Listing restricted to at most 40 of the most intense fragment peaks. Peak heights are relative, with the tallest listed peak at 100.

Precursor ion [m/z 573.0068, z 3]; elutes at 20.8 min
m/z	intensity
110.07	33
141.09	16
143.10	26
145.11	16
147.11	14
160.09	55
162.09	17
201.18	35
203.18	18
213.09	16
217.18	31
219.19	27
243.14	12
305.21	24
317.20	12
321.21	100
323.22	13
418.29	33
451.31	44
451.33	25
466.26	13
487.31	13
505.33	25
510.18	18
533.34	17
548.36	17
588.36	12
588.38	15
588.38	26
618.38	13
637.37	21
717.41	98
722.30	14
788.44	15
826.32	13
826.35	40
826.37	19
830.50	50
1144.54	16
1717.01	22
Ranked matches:
1. (itraq8)-LSPDIVAEHK(itraq8) - 0.98
Modifications: an iTRAQ 8-plex tag on the N-terminus and an iTRAQ 8-plex tag on K10
Chemical formula: C63[13C]14H129N19[15N]2O22
Monoisotopic mass: 1716.0031 Da
Precursor mass error: -2.7 ppm
Share of listed intensity explained: 34%
Backbone bonds with an ion: 6 of 9
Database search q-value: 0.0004
Source protein: NAD(P)H dehydrogenase [quinone] 1 (Nqo1, Q64669)
Protein's organism: Mus musculus
Measured neutral mass: 1715.999 Da
Order taken from the database: P3-D4, V6-E8
Peak assignments: imm. H at 110.07; tag ion at 305.21; b(1) at 418.29; y(1) at 451.31; b(2)-H2O at 487.31; b(2) at 505.33; y(2) at 588.38; b(4) at 717.41; b(5) at 830.50; prec at 1717.01

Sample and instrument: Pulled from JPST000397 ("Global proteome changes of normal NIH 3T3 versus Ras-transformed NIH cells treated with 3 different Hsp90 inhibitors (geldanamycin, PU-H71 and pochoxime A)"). Sample species: Mus musculus. The sample: material: cultured fibroblast cells; time: 24 h treatment; medium: DMEM with 10% fetal bovine serum; mixed in run: normal NIH-3T3 and Ras-transformed NIH-3T3 cells treated with vehicle (DMSO), geldanamycin, PU-H71 or pochoxime A. Digestion of the proteins employed trypsin. For these measurements the instrument was TripleTOF 5600.